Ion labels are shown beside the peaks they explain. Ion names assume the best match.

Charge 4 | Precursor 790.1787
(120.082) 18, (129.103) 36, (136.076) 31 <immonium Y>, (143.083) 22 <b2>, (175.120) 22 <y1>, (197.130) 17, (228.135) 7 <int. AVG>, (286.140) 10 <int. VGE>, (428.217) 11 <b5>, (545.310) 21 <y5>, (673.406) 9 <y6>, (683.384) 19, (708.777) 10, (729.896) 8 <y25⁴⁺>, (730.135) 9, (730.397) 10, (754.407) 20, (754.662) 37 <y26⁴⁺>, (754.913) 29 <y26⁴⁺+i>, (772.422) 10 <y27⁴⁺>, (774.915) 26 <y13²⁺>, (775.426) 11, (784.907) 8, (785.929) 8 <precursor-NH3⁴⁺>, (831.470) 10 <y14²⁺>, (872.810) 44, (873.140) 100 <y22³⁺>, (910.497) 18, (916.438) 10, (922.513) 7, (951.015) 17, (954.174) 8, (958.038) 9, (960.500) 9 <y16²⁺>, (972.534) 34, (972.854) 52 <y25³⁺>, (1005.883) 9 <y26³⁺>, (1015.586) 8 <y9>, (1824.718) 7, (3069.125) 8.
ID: AAVGELPEKSKQQ(+0.98)EIYQELTQLKAAVER (confidence 0.50) or AAVGELPEKSKQQEIYQELTQLKAAVER as its M+1 isotope (confidence 0.20) or AAVGELPEKSKQ(+0.98)QEIYQELTQLKAAVER (confidence 0.15)
Measured neutral mass: 3156.686 Da

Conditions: Taxonomy: Homo sapiens. The digestion used trypsin. MS2 fragmentation method: HCD.